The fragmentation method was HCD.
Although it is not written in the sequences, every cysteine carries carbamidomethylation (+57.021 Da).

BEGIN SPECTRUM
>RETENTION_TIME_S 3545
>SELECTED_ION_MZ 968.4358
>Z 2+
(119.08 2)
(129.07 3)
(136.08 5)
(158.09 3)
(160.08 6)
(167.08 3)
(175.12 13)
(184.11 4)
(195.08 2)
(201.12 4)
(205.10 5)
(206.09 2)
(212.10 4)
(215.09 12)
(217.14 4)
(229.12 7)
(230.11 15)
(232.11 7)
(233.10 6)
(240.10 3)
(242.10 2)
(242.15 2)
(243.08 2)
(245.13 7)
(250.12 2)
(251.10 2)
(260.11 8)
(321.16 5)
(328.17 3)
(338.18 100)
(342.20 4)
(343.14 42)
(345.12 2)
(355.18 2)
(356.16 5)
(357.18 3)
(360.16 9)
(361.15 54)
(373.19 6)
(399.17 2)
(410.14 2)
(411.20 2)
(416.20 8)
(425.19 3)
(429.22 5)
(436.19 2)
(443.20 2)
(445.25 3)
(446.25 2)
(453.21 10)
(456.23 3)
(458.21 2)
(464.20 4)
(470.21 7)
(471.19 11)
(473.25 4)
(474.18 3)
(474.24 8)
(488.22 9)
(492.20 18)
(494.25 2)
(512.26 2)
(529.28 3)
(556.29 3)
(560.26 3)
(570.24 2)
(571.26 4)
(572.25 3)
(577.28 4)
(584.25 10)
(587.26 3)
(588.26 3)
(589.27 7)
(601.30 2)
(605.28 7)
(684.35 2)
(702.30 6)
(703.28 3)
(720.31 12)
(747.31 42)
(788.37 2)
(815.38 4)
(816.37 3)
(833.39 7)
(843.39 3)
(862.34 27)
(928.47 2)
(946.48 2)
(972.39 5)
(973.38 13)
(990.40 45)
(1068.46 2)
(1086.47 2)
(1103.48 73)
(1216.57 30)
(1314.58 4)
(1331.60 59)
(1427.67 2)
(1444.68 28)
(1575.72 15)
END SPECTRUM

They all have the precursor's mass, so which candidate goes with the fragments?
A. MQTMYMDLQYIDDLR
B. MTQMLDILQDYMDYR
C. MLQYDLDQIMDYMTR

Answer: B
Ion types: b and y; matched: 7 for A, 20 for B and 3 for C.

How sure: confident
Peak annotations:
175.12,y1 +R
338.18,y2 +Y
453.21,y3 +D
584.25,y4 +M
747.31,y5 +Y
862.34,y6 +D
990.40,y7 +Q
1103.48,y8 +L
1216.57,y9 +I
1331.60,y10 +D
1444.68,y11 +L
1575.72,y12 +M
788.37,y12++
233.10,b2 +MT
361.15,b3 +Q
492.20,b4 +M
605.28,b5 +L
720.31,b6 +D
833.39,b7 +I
946.48,b8 +L
158.09,y1-NH3
321.16,y2-NH3
436.19,y3-NH3
972.39,y7-H2O
973.38,y7-NH3
1086.47,y8-NH3
1314.58,y10-NH3
843.39,y13-H2O++
215.09,b2-H2O
343.14,b3-H2O
474.18,b4-H2O
588.26,b5-NH3
703.28,b6-NH3
815.38,b7-H2O
928.47,b8-H2O
205.10,a2
464.20,a4
577.28,a5
201.12,int. LD-CO
212.10,int. TQ-H2O
217.14,int. ML-CO
229.12,int. LD
230.11,int. TQ
232.11,int. QM-CO
242.15,int. LQ
245.13,int. ML
260.11,int. QM
342.20,int. LDI
357.18,int. LQD
360.16,int. MLD
373.19,int. QML
410.14,int. DYM
473.25,int. MLDI
474.24,int. TQML
488.22,int. QMLD
136.08,immonium Y